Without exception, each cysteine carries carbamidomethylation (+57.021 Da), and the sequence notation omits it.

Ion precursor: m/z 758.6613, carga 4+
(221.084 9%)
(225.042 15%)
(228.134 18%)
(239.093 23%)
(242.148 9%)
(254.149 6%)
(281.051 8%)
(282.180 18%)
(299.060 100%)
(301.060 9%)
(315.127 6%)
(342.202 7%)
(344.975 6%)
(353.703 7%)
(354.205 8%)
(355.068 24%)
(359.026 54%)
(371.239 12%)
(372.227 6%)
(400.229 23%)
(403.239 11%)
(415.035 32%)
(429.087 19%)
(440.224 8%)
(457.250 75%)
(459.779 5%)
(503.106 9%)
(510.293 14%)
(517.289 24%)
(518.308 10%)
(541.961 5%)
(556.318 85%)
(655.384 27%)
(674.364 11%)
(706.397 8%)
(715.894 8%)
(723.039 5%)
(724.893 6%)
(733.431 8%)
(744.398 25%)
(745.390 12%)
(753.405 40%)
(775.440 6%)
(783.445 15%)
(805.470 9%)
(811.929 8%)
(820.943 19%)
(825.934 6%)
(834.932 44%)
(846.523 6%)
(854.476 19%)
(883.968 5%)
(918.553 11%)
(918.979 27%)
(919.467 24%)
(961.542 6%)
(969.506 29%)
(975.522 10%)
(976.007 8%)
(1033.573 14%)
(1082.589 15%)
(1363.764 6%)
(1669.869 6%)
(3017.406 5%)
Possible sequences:
1) LREGLHVLDLGSGTGYPALLDAQVVGPAGR 0.99
Modifications: none | Calculated monoisotopic mass: 3030.6251 Da | Error: -3.0 ppm | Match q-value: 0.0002 | Protein match: Putative Ubiquinone/menaquinone biosynthesis methyltransferase UbiE (NITMOv2_4119, A0A0K2GHU6) | Residues: 49-78 | Organism: Nitrospira moscoviensis | Stretches of unproven order: L1-H6, L10-G13, P17-A18, P27-R30
Peak labels:
  400.229 y4
  457.250 y5
  556.318 y6
  655.384 y7
  783.445 y8
  854.476 y9
  969.506 y10
  1082.589 y11
  1363.764 y14
  706.397 b6
  353.703 b6 2+
  805.470 b7
  403.239 b7 2+
  918.553 b8
  459.779 b8 2+
  1033.573 b9
  517.289 b9 2+
  674.364 b13 2+
  724.893 b14 2+
  753.405 b15 2+
  834.932 b16 2+
  918.979 b18 2+
  975.522 b19 2+
  440.224 y5-NH3
  715.894 b14-H2O 2+
  744.398 b15-H2O 2+
  825.934 b16-H2O 2+
  371.239 a3
  228.134 internal-QV
  254.149 internal-VGP
  282.180 internal-PAL
  315.127 internal-DAQ
  342.202 internal-LDL
  510.293 internal-PALLD

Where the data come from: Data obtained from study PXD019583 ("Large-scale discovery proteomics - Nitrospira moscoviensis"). The sample originates from Nitrospira moscoviensis. The sample: run type: fraction series; strain: M-1; genome: NZ_CP011801.1; material: cells; medium: NOB mineral salts medium with nitrite; setting: membrane bioreactor, steady state; extract: soluble protein fraction, high pH reversed-phase fractionated; fraction: high pH fraction 7. Proteolysis was carried out with trypsin. Acquisition instrument: Q Exactive.